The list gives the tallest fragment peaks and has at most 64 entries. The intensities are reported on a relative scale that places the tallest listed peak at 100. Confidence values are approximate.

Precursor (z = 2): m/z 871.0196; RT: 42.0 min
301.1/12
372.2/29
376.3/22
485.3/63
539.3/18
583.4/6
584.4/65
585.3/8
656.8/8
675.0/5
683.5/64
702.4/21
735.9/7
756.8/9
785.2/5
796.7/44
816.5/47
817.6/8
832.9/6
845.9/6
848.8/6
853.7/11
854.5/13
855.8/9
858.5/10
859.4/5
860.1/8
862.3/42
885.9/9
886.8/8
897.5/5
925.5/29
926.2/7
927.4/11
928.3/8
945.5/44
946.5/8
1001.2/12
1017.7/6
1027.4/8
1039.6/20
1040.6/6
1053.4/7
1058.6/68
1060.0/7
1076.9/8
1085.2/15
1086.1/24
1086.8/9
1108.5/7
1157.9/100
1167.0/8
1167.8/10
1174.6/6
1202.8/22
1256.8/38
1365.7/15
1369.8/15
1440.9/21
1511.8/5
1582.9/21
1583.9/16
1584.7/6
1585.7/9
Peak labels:
- 376.3: y1 +K(+229.16)
- 539.3: y2 +Y
- 702.4: y3 +Y
- 816.5: y4 +N
- 945.5: y5 +E
- 1058.6: y6 +L
- 1157.9: y7 +V
- 1256.8: y8 +V
- 1369.8: y9 +L
- 1440.9: y10 +A
- 301.1: b1 +(+229.16)-A
- 372.2: b2 +A
- 485.3: b3 +L
- 584.4: b4 +V
- 683.5: b5 +V
- 796.7: b6 +L
- 925.5: b7 +E
- 1039.6: b8 +N
- 1202.8: b9 +Y
- 1365.7: b10 +Y
- 862.3: precursor-H2O(2+)
- 585.3: b4+i
- 817.6: y4+i
- 946.5: y5+i
Call: (+229.16)-AALVVLENYYK(+229.16)
Est. probability: 99%
Next best: none in contention
PTMs: a TMT 6/10/11-plex tag on the N-terminus and a TMT 6/10/11-plex tag on K11 | Molecular formula: C77[13C]8H135N15[15N]2O21 | Theoretical neutral mass: 1740.0228 Da | Share of listed intensity explained: 70% | Backbone bonds with an ion: 10 of 10 | From protein: Vang-like protein 1 (VANGL1, Q8TAA9) | Protein positions: 275-285

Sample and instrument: Material from Homo sapiens was analysed. Experimental condition: material: cell line lysate. The peptides come from proteins digested with trypsin. Mass spectrometer Orbitrap Fusion, fragmentation CID. Expect fragment mass errors of up to 0.5 m/z.